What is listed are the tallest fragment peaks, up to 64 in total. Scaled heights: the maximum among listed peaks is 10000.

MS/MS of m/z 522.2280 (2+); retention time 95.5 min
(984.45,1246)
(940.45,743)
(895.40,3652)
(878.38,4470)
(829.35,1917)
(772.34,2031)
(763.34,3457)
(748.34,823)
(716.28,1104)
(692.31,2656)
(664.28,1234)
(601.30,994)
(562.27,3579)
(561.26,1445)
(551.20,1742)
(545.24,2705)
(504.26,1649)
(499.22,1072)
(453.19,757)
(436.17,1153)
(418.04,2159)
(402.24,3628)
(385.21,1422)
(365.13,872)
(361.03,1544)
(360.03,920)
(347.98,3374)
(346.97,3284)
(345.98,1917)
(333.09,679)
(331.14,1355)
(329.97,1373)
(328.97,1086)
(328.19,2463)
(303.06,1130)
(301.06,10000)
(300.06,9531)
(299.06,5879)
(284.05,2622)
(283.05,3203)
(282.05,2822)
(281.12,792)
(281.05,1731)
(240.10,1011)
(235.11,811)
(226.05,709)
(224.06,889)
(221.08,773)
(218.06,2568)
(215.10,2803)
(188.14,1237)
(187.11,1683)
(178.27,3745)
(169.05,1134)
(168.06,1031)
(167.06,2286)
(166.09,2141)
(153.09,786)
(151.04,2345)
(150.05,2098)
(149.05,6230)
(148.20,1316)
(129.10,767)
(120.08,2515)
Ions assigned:
ion	m/z
y1	166.09
y2	281.12
y4	499.22
y6	716.28
y7	829.35
b2	215.10
b3	328.19
b4	385.21
b5	545.24
b6	692.31
b7	763.34
b8	878.38
c4	402.24
c5	562.27
c8	895.40
c5-H	561.26
a2	187.11
internal IGC[+57.0215]	331.14
immonium F	120.08
Best candidate: DVIGC[+57.0215]FADF (confidence 99%)
Mods: carbamidomethylation on C5
Theoretical neutral mass: 1042.4430 Da
Precursor error: -1.5 ppm
Explained intensity: 32%
Cleavages seen: 7 of 8
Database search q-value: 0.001
Neutral mass: 1042.441 Da

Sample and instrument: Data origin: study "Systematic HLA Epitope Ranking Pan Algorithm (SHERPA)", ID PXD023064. Species sampled: Homo sapiens. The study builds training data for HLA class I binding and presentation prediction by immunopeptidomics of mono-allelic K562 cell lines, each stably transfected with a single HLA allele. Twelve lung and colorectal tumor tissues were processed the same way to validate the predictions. The spectra come from peptides that were not subjected to protease digestion. Fragmentation by EThcD; spectra measured on Orbitrap Fusion Lumos.